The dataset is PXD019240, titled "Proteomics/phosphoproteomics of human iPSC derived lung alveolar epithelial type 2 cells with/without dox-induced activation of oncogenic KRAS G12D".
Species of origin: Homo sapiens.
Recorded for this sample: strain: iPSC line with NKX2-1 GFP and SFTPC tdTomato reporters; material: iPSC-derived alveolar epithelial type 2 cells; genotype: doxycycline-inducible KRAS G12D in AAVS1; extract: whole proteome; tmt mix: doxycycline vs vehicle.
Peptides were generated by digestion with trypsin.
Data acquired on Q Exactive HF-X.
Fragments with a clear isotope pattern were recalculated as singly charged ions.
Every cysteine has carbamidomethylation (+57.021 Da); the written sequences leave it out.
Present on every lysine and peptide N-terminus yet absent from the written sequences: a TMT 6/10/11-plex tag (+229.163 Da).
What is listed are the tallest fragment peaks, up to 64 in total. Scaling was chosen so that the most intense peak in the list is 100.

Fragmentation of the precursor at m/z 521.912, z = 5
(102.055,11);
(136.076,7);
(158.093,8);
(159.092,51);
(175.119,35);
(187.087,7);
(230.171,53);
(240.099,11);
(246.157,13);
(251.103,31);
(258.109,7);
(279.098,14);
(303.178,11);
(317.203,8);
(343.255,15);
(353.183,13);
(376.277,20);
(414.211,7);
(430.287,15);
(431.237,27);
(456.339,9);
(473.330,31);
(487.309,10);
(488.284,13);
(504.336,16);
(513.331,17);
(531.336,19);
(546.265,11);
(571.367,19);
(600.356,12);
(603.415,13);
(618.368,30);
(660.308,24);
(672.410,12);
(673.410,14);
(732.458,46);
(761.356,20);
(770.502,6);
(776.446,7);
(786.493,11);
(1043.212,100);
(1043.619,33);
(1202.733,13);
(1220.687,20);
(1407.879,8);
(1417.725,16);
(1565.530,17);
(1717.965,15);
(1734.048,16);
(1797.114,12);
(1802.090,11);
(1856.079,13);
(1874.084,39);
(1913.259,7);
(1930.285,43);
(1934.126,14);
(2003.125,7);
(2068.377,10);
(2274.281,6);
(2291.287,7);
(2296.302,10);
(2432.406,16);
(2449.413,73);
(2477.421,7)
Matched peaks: y1 175.119, y3 603.415, y4 732.458, y8 1220.687, y10 1734.048, y12 1934.126, b1 343.255, b2 456.339, b4 672.410, b12 1874.084, b13 2003.125, y1-NH3 158.093, b12-H2O 1856.079, immonium E 102.055, immonium Y 136.076, intact tag 230.171
Peptide matches:
  LLSEAEKRPYIDEAKR	almost certain, 99%
Modified residues: only the fixed ones
Elemental formula: C108[13C]12H200N27[15N]3O33
Monoisotopic mass: 2604.5208 Da
Share of listed intensity explained: 26%
Cleavages seen: 8 of 15
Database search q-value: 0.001
Protein: Transcription factor SOX-14 (SOX14, O95416)
Taxon: Homo sapiens
Order taken from the database: S3-E4, A5-E6, K7-R8, P9-D12, A14-K15